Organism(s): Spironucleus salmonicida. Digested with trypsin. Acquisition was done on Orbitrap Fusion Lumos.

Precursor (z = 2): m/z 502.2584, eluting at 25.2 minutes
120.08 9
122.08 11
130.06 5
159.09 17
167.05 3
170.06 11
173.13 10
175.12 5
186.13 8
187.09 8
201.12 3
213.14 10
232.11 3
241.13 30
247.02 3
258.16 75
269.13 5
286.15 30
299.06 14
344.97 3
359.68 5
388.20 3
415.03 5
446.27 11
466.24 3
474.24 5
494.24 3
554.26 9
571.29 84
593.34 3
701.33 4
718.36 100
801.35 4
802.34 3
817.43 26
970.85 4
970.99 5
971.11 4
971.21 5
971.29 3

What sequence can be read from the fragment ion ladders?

With a charge of 2+, the precursor at m/z 502.2584 amounts to 1002.502 Da as a neutral molecule.

Beginning at water plus a proton (19.018), read the y ions from the C-terminus:
y1 175.12: +156.10 = R
y? 474.24: +299.12 = a gap of unknown composition
y? 571.29: +97.05 = P
y? 718.36: +147.07 = F
y? 817.43: +99.07 = V
Subtracting the last y ion from MH+: 186.08 = W

Sequence with mass gaps: WVFP(299.12 Da)R.

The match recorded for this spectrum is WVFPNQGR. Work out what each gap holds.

NQG weighs 299.123, for the gap of 299.12.
Peptide mass: 1002.504 Da (calculated).

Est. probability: 99%
Explained peaks:
  120.08 imm. F
  159.09 imm. W
  175.12 y1
  258.16 a2
  286.15 b2
  359.68 y6++
  474.24 y4
  554.26 y5-NH3
  571.29 y5
  701.33 y6-NH3
  718.36 y6
  817.43 y7